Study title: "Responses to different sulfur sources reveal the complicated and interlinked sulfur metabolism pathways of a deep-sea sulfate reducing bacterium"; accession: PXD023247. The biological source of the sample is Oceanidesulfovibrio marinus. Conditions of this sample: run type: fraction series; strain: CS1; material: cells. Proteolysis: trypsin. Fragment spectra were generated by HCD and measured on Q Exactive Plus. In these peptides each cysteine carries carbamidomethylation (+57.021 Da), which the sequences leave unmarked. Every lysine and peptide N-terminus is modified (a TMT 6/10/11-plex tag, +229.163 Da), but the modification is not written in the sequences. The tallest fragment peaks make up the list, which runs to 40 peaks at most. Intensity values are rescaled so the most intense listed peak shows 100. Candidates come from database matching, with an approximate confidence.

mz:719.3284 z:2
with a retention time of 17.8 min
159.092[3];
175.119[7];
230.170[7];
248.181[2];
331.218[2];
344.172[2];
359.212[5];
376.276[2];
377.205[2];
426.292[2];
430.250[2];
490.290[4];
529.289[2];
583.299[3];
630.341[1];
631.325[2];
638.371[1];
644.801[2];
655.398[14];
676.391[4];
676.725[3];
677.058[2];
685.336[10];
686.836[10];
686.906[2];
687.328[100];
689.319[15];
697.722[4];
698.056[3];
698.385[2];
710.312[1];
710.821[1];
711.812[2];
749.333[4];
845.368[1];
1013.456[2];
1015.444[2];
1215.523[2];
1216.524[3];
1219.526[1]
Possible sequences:
  EAGM[Oxidation]DCPAWR (high, 99%)
Mods: oxidation on M4
Chemical formula: C57[13C]4H93N16[15N]O19S2
Calculated monoisotopic mass: 1436.6380 Da
Backbone bonds with an ion: 5 of 9
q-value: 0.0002
Measured neutral mass: 1436.642 Da
Order not shown by the fragments: G3-D5, P7-W9
Annotation: 159.092 immonium W; 175.119 y1; 230.170 intact tag; 331.218 a1; 344.172 y2-17; 359.212 b1; 430.250 b2; 529.289 y4; 685.336 b5-64; 687.328 parent-64(2+); 689.319 y5; 749.333 b5; 845.368 b6-64; 1013.456 b8-64; 1015.444 y9-64